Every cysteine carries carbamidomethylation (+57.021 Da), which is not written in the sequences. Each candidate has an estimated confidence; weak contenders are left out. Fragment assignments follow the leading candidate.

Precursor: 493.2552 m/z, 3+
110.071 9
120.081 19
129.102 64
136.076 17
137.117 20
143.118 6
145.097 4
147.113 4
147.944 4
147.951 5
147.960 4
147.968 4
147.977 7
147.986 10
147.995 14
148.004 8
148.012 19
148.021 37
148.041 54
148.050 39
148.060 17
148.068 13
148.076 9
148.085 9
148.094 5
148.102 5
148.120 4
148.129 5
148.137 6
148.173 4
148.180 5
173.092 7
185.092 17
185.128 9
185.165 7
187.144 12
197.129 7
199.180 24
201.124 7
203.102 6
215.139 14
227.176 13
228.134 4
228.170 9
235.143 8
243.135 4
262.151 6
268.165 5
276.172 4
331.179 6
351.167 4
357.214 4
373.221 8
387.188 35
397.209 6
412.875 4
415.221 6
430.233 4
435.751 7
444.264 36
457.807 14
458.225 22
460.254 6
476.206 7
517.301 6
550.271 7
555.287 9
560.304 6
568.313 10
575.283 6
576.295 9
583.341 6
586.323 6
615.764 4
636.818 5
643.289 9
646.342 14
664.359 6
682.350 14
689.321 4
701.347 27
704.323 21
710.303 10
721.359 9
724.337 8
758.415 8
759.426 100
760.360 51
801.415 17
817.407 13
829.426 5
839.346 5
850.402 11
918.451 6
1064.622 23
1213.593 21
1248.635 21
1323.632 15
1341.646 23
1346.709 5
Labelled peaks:
- imm. H, 110.071
- imm. F, 120.081
- y1, 185.128
- b6^2+, 331.179
- y3, 460.254
- b5, 560.304
- y4, 575.283
- y5, 704.323
- y6, 817.407
- y7, 918.451
- y11-H2O, 1323.632
- y11, 1341.646
Sequence: K(+8.01)GQTHTLEDFQR(+10.01), probability 75%
Measured neutral mass: 1476.744 Da

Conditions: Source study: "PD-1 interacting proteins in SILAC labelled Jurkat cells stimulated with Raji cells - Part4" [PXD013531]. Organism of origin: Homo sapiens. Sample conditions: strain: Jurkat T cells with heavy-labelled Raji B cells; material: PD-1-OST affinity-purified complexes from cell lysate; extract: Strep-Tactin affinity purification. The peptides come from proteins digested with trypsin. Source instrument: Orbitrap Fusion Lumos. Where isotope peaks gave a fragment's charge, it was converted to its singly charged m/z.